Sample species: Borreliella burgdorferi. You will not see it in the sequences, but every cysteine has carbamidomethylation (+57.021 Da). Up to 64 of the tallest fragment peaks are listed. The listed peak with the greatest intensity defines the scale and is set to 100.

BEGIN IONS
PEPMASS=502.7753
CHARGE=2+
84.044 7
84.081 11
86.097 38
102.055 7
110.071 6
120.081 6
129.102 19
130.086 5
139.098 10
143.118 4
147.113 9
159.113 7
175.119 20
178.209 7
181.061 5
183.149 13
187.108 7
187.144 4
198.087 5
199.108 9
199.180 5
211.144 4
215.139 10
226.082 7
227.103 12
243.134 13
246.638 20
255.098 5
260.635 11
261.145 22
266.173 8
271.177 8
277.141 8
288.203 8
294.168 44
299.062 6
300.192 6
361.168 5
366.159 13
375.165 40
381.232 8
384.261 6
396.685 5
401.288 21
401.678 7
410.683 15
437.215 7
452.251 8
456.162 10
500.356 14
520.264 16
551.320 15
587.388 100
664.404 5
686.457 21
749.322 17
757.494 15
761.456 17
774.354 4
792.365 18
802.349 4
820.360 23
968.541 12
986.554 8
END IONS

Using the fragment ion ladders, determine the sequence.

Precursor m/z 502.7753 at 2+ works out to 1003.536 Da neutral mass.

y ladder as read from the C-terminus, with water plus a proton (19.018) as the base:
y1 175.119: +156.101 = R
y2 288.203: +113.084 = L/I
y3 401.288: +113.085 = L/I
y4 500.356: +99.068 = V
y5 587.388: +87.032 = S
From the last y ion up to MH+: 417.16 = a gap of unknown composition

Partial sequence: [gap 417.16]SVLLR. Leu and Ile weigh the same, so both are written L.

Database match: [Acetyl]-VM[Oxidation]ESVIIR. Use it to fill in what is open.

417.16 Da is [Acetyl]-VM[Oxidation]E, whose residues add up to 417.157.
Peptide mass: 1003.537 Da (calculated).

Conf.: 0.99
Explained peaks: y5+ 587.39, imm(L/I) 86.10, y3+ 401.29, y1+ 175.12, y4+ 500.36, y2+ 288.20, y2-NH3+ 271.18, imm(E-H2O) 84.04, imm(E) 102.06, y3-NH3+ 384.26, internal SVI 300.19